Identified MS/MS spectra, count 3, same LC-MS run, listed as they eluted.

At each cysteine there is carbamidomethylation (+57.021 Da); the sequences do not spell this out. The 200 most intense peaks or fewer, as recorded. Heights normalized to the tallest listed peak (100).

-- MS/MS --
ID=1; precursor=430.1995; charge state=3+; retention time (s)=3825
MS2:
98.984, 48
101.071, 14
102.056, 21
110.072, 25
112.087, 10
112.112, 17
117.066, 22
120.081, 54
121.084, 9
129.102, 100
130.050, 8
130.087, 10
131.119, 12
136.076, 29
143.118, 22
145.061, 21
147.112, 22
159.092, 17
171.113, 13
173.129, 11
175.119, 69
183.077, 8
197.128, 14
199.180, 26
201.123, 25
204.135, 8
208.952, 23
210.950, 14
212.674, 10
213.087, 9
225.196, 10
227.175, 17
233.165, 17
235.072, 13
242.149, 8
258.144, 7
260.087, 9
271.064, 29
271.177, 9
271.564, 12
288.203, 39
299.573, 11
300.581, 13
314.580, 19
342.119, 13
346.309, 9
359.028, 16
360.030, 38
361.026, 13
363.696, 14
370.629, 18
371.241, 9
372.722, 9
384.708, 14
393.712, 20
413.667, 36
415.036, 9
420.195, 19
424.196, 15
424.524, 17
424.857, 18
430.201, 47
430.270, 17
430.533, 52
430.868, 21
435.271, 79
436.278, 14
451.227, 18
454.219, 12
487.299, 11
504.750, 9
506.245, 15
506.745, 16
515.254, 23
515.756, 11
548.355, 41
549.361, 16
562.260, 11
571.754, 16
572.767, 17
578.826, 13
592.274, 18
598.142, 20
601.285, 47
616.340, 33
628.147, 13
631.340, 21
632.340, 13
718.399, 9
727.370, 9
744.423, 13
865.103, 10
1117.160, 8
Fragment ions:
175.119,y1
288.203,y2
435.271,y3
548.355,y4
451.227,y7²⁺
515.254,y8²⁺
572.767,y9²⁺
601.285,y10²⁺
145.061,b2
260.087,b3
628.147,b6
271.177,y2-NH3
506.245,y8-H2O²⁺
506.745,y8-NH3²⁺
592.274,y10-H2O²⁺
117.066,a2
424.196,precursor-H2O³⁺
424.524,precursor-NH3³⁺
430.201,precursor³⁺
101.071,imm Q
112.087,imm R-NH3
120.081,imm F
121.084,imm F isotope
424.857,precursor-NH3³⁺ isotope
430.533,precursor³⁺ isotope
430.868,precursor³⁺ 2nd isotope
436.278,y3 isotope
515.756,y8²⁺ isotope
549.361,y4 isotope
Top hit: SGDQDSILFIR + a calcium ion in place of two protons (+37.947 Da) (site open) - 0.90

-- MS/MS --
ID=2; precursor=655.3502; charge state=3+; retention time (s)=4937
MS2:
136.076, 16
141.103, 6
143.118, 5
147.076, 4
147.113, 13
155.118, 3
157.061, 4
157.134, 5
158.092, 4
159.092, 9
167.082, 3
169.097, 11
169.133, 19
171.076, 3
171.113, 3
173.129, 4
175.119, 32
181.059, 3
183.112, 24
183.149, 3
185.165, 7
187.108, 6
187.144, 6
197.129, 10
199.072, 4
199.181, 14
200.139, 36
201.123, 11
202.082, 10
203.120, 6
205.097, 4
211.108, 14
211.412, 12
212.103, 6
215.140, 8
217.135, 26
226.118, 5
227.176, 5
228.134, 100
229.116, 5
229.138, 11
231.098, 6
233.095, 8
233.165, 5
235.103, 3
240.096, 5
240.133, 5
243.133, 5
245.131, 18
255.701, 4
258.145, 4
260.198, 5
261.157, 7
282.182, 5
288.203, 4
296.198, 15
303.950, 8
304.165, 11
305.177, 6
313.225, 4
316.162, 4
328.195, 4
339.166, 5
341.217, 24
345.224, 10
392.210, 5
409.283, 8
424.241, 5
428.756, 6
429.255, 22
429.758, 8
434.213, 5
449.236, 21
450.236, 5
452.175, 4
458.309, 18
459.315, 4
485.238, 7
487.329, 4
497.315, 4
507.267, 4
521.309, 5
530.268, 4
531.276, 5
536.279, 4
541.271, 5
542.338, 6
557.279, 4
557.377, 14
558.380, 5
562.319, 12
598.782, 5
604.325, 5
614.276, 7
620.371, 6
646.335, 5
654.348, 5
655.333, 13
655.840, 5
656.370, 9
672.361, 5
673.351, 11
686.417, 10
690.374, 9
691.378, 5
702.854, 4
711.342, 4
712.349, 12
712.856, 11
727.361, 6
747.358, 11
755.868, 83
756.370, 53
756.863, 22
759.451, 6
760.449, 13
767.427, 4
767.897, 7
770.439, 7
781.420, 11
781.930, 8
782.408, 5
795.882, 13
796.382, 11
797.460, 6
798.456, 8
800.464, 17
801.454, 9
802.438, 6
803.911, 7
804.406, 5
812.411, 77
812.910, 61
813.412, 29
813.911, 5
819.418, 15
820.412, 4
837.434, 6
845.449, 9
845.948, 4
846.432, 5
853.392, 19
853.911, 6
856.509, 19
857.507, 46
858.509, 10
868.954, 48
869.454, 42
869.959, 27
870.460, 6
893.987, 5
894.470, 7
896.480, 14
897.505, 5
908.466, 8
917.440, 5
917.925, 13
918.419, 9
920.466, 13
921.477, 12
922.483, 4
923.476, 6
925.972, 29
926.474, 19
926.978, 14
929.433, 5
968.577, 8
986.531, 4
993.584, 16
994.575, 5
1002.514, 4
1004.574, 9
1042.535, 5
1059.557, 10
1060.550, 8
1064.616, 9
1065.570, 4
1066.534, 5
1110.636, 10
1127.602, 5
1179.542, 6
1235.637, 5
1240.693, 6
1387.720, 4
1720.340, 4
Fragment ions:
175.119,y1
288.203,y2
345.224,y3
458.309,y4
557.377,y5
686.417,y6
800.464,y7
1059.557,y9
598.782,y10²⁺
712.349,y12²⁺
755.868,y13²⁺
812.411,y14²⁺
868.954,y15²⁺
925.972,y16²⁺
228.134,b2
341.217,b3
158.092,y1-NH3
328.195,y3-NH3
1042.535,y9-NH3
1179.542,y10-NH3
747.358,y13-NH3²⁺
211.108,b2-NH3
200.139,a2
313.225,a3
143.118,internal IG-CO
171.113,internal IG
173.129,internal IS-CO
183.112,internal IS-H2O
199.181,internal II-CO
201.123,internal IS
202.082,internal SN
227.176,internal II
229.116,internal EV
452.175,internal SNLD[+21.9819]
229.138,b2 isotope
459.315,y4 isotope
558.380,y5 isotope
712.856,y12²⁺ isotope
756.370,y13²⁺ isotope
812.910,y14²⁺ isotope
813.412,y14²⁺ 2nd isotope
813.911,y14²⁺ 3rd isotope
869.454,y15²⁺ isotope
869.959,y15²⁺ 2nd isotope
870.460,y15²⁺ 3rd isotope
926.474,y16²⁺ isotope
926.978,y16²⁺ 2nd isotope
Top hit: LNIISNLDCVNEVIGIR plus a sodium ion in place of a proton (+21.982 Da), site not determined - 0.90

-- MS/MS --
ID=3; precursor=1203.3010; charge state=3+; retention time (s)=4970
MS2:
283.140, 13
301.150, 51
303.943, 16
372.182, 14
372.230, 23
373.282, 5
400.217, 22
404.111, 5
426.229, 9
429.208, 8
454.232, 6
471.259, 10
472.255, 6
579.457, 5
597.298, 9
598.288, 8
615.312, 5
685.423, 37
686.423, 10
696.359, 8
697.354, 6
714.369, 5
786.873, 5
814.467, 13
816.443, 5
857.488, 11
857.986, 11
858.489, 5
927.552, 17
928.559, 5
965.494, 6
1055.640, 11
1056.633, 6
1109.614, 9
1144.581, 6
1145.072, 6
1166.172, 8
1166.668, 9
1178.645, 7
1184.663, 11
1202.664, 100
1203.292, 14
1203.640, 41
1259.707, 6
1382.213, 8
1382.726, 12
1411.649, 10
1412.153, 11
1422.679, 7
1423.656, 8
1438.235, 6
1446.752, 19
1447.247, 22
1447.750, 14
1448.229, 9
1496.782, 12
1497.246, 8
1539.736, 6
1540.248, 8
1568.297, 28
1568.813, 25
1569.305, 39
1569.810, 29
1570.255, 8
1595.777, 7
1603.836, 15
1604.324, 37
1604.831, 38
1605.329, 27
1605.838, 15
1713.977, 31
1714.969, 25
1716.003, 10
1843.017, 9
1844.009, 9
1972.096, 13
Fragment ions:
373.282,y3
685.423,y6
814.467,y7
927.552,y8
1055.640,y9
1184.663,y10
1713.977,y15
857.488,y15²⁺
1843.017,y16
1382.213,y24²⁺
1446.752,y25²⁺
1568.297,y28²⁺
1603.836,y29²⁺
301.150,b3
400.217,b4
471.259,b5
615.312,b7
714.369,b8
1438.235,y25-NH3²⁺
283.140,b3-H2O
454.232,b5-NH3
597.298,b7-H2O
598.288,b7-NH3
696.359,b8-H2O
697.354,b8-NH3
686.423,y6 isotope
857.986,y15²⁺ isotope
858.489,y15²⁺ 2nd isotope
928.559,y8 isotope
1382.726,y24²⁺ isotope
1447.247,y25²⁺ isotope
1447.750,y25²⁺ 2nd isotope
1604.324,y29²⁺ isotope
1604.831,y29²⁺ 2nd isotope
1605.329,y29²⁺ 3rd isotope
1714.969,y15 isotope
1844.009,y16 isotope
Top hit: VSNVAGSVECSADLFVKEPATFIEKLEPSQLLK at M+2 - 0.90
Calculated monoisotopic mass: 3604.8699 Da

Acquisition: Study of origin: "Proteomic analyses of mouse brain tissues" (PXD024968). Biological source: Mus musculus. Protease for the digest: trypsin. The measurements used Q Exactive HF as the mass spectrometer and HCD for fragmentation.